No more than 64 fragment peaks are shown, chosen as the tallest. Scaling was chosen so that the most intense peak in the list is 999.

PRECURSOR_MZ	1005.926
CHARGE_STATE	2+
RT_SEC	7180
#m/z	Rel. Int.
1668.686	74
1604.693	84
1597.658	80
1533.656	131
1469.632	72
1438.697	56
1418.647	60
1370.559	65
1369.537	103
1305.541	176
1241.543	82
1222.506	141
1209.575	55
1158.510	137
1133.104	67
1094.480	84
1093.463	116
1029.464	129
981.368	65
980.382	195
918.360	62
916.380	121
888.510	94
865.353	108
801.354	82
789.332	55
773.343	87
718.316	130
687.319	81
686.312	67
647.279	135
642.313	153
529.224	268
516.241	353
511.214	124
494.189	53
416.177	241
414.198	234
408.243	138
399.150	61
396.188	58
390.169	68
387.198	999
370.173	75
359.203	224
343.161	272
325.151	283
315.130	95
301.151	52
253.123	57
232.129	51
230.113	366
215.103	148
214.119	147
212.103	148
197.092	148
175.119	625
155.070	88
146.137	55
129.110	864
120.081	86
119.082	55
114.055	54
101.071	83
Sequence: (ac)-ATQADLM(ox)ELDM(ox)AMEPDR (prob. 99%)
Modifications: acetylation on the N-terminus, oxidation on M7 and oxidation on M11
Monoisotopic mass: 2009.8380 Da
Explained intensity: 70%
Bond coverage: 15 of 16
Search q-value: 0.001
Neutral mass: 2009.837 Da
Order not shown by the fragments: P15-D16
What each peak is: [(175.119, "y1"), (387.198, "y3"), (516.241, "y4"), (647.279, "y5"), (718.316, "y6"), (865.353, "y7"), (980.382, "y8"), (1093.463, "y9"), (1222.506, "y10"), (1369.537, "y11"), (1597.658, "y13"), (1668.686, "y14"), (114.055, "b1"), (215.103, "b2"), (343.161, "b3"), (414.198, "b4"), (529.224, "b5"), (642.313, "b6"), (789.332, "b7"), (370.173, "y3-NH3"), (801.354, "y7-CH4SO"), (916.380, "y8-CH4SO"), (1029.464, "y9-CH4SO"), (1158.510, "y10-CH4SO"), (1305.541, "y11-CH4SO"), (1533.656, "y13-CH4SO"), (1604.693, "y14-CH4SO"), (197.092, "b2-H2O"), (325.151, "b3-H2O"), (396.188, "b4-H2O"), (511.214, "b5-H2O"), (212.103, "int TQ-H2O"), (230.113, "int TQ"), (301.151, "int TQA"), (315.130, "int QAD"), (390.169, "int LM(ox)E"), (416.177, "int TQAD"), (101.071, "immonium Q")]

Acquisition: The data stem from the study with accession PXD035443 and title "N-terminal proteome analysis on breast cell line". The biological source of the sample is Homo sapiens. Recorded for this sample: material: cells; extract: N-terminal peptide enrichment; fraction: high-pH reversed-phase fraction 04. The proteins underwent trypsin digestion. For these measurements the instrument was Q Exactive and fragmentation was done by HCD.